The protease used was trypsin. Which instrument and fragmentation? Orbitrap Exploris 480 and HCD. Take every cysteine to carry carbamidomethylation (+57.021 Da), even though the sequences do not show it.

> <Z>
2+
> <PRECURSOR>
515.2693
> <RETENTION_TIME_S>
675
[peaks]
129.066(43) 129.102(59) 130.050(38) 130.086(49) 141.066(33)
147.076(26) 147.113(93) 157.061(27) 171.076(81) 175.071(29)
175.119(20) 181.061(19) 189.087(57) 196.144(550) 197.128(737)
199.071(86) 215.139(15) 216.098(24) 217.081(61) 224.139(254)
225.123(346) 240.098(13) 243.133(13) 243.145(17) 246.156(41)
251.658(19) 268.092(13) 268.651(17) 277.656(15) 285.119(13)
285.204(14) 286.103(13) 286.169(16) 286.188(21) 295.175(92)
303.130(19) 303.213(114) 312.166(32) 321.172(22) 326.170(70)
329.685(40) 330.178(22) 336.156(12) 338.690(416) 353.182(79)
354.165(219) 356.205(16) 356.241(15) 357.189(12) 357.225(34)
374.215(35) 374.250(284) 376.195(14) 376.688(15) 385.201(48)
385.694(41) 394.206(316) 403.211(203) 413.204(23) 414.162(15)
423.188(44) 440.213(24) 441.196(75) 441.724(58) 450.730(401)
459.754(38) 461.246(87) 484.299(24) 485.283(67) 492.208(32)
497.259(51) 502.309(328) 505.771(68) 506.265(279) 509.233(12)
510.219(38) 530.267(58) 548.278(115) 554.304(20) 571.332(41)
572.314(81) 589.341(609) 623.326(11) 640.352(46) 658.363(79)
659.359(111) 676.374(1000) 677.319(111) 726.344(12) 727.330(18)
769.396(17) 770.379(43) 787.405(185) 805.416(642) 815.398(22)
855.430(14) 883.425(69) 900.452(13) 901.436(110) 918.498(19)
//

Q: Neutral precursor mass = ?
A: The value is 1028.524 Da, the product of (m/z − 1.00728) and 2.

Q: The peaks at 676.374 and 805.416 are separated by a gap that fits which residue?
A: The difference is 129.042, which corresponds to glutamate (E), residue mass 129.043.

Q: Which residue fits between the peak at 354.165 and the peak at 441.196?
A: A difference of 87.031 is observed; it matches serine (S), residue mass 87.032.

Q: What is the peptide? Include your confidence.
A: [Gln->pyro-Glu]-QLESSQARK
Est. probability: 99%

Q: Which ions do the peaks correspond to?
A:
676.374: y6
197.128: a2
805.416: y7
589.341: y5
338.690: y6^2+
225.123: b2
502.309: y4
394.206: y7-H2O^2+
374.250: y3
506.265: precursor-H2O^2+
354.165: b3
403.211: y7^2+
787.405: y7-H2O
303.213: y2
147.113: y1
295.175: y5^2+
199.071: internal-ES-H2O
572.314: y5-NH3
658.363: y6-H2O
441.196: b4
326.170: a3
883.425: b8
485.283: y4-NH3
217.081: internal-ES
129.102: y1-H2O
189.087: internal-ES-CO
130.086: y1-NH3
423.188: b4-H2O
571.332: y5-H2O
329.685: y6-H2O^2+
459.754: y8^2+
510.219: b5-H2O
357.225: y3-NH3
175.071: internal-SS
157.061: internal-SS-H2O
147.076: internal-SS-CO
484.299: y4-H2O
216.098: internal-SQ
413.204: a4
330.178: y6-NH3^2+
286.188: y2-NH3
303.130: internal-SSQ
251.658: y4^2+
918.498: y8
727.330: b7
243.145: y4-NH3^2+
286.169: y5-H2O^2+
356.205: internal-QAR
356.241: y3-H2O
215.139: internal-LE-CO
285.204: y2-H2O
855.430: a8
285.119: internal-SSQ-H2O
243.133: internal-LE
336.156: b3-H2O

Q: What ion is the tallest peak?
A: The m/z 676.374 peak is y6, meaning the last 6 residues (SSQARK), charge 1+.

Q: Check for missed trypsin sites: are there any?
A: 1; cleavage was missed after R8.